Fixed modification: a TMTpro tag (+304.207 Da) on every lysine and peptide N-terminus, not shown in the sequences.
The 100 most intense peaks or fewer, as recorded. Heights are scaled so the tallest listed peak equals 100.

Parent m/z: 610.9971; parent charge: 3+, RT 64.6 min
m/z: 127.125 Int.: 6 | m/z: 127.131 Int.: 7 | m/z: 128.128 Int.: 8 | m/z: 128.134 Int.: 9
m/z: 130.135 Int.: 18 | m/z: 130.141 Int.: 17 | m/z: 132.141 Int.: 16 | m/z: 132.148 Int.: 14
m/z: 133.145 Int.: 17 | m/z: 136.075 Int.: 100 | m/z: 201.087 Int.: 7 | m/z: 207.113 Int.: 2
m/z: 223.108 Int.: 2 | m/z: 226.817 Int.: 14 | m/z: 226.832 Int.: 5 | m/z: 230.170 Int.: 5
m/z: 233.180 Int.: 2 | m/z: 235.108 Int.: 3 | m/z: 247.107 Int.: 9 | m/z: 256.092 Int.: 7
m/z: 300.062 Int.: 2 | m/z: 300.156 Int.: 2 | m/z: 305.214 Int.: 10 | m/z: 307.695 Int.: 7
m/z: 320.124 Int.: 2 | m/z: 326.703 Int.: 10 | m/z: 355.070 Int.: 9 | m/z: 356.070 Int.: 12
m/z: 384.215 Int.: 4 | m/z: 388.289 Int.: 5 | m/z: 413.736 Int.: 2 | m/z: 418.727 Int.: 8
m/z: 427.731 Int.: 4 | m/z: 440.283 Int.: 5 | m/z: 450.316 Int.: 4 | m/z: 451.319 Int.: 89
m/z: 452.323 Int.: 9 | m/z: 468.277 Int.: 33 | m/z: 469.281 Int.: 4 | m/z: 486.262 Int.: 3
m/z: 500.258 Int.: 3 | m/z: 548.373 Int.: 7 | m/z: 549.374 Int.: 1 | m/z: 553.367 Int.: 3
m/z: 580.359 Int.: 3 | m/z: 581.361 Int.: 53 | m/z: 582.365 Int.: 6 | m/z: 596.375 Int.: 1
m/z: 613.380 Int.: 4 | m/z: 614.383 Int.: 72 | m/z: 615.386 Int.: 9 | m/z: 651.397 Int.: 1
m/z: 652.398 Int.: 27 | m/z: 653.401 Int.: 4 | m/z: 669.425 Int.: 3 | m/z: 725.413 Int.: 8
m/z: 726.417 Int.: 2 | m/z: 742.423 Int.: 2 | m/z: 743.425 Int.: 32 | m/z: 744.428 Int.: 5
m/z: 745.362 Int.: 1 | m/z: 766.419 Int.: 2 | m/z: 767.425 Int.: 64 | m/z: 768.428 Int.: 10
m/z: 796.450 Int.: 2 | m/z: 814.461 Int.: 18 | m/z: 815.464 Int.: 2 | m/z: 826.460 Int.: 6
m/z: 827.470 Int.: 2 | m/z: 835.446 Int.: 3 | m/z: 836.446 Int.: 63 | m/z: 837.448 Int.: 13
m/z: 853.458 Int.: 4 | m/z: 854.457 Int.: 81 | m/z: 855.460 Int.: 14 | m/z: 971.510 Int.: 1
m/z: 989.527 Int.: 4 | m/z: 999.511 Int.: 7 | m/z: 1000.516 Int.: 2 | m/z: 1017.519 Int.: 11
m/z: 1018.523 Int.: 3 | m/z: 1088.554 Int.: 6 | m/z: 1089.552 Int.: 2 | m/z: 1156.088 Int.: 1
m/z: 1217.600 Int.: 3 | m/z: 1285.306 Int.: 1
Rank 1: YIADSYAEYK (prob. 99%)
Elemental formula: C73[13C]14H129N13[15N]4O25; Backbone bonds with an ion: 9 of 9; Taxon: Bdellovibrio bacteriovorus
Interpreted peaks:
| m/z | ion |
|---|---|
| 127.13 | tag reporter |
| 127.13 | tag reporter |
| 128.13 | tag reporter |
| 128.13 | tag reporter |
| 130.14 | tag reporter |
| 130.14 | tag reporter |
| 132.14 | tag reporter |
| 132.15 | tag reporter |
| 133.15 | tag reporter |
| 136.08 | immonium Y |
| 201.09 | internal AE |
| 207.11 | internal YA-CO |
| 235.11 | internal YA |
| 300.16 | internal IAD |
| 305.21 | tag ion |
| 307.70 | y2++ |
| 440.28 | a1 |
| 451.32 | y1 |
| 452.32 | y1 isotope |
| 468.28 | b1 |
| 469.28 | b1 isotope |
| 553.37 | a2 |
| 581.36 | b2 |
| 582.37 | b2 isotope |
| 596.38 | y2-H2O |
| 614.38 | y2 |
| 615.39 | y2 isotope |
| 652.40 | b3 |
| 653.40 | b3 isotope |
| 725.41 | y3-H2O |
| 726.42 | y3-H2O isotope |
| 743.43 | y3 |
| 744.43 | y3 isotope |
| 767.43 | b4 |
| 768.43 | b4 isotope |
| 796.45 | y4-H2O |
| 814.46 | y4 |
| 815.46 | y4 isotope |
| 826.46 | a5 |
| 827.47 | a5 isotope |
| 836.45 | b5-H2O |
| 837.45 | b5-H2O isotope |
| 854.46 | b5 |
| 855.46 | b5 isotope |
| 989.53 | a6 |
| 999.51 | b6-H2O |
| 1000.52 | b6-H2O isotope |
| 1017.52 | b6 |
| 1018.52 | b6 isotope |
| 1088.55 | b7 |
| 1089.55 | b7 isotope |
| 1217.60 | b8 |

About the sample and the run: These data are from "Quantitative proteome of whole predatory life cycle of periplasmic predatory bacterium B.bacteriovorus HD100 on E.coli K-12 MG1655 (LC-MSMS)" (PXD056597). The sample was prepared from Bdellovibrio bacteriovorus HD100. The sample: strain: HD100 and K-12 MG1655; material: cell pellet; genotype: wild type; medium: Ca/HEPES buffer. Peptides were generated by digestion with trypsin. Instrument for these spectra: Orbitrap Fusion Lumos.